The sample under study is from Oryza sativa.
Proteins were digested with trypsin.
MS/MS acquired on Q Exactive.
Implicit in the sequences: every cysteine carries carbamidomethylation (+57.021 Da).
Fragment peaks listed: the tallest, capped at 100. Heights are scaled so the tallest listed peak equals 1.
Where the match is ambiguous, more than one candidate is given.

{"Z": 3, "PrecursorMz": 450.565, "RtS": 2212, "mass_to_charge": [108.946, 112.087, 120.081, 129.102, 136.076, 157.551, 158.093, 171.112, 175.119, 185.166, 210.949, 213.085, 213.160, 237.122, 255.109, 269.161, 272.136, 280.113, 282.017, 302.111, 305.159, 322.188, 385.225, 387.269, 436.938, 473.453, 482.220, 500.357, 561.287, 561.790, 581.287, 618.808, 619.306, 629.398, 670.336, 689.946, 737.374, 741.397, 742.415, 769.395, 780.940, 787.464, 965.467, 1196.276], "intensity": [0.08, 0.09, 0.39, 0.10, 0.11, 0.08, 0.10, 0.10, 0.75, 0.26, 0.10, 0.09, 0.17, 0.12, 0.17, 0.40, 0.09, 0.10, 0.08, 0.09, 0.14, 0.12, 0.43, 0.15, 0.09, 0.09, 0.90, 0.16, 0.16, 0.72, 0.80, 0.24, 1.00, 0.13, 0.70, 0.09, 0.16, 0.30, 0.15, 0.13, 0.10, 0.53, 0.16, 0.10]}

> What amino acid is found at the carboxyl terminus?
Arginine (R)

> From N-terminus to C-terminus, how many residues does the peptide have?
Number of residues: 11.

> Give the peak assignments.
imm. R-NH3 (112.087) | imm. F (120.081) | y1-NH3 (158.093) | y1 (175.119) | int. DR (272.136) | y2-NH3 (305.159) | y2 (322.188) | b3 (385.225) | y3 (482.220) | y9++ (561.287) | y4 (581.287) | y10++ (618.808) | b6 (670.336) | y6 (737.374) | b7 (769.395) | y8 (965.467)

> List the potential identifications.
{"IDRPMGVVCFR": "99%"}

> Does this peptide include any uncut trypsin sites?
Zero.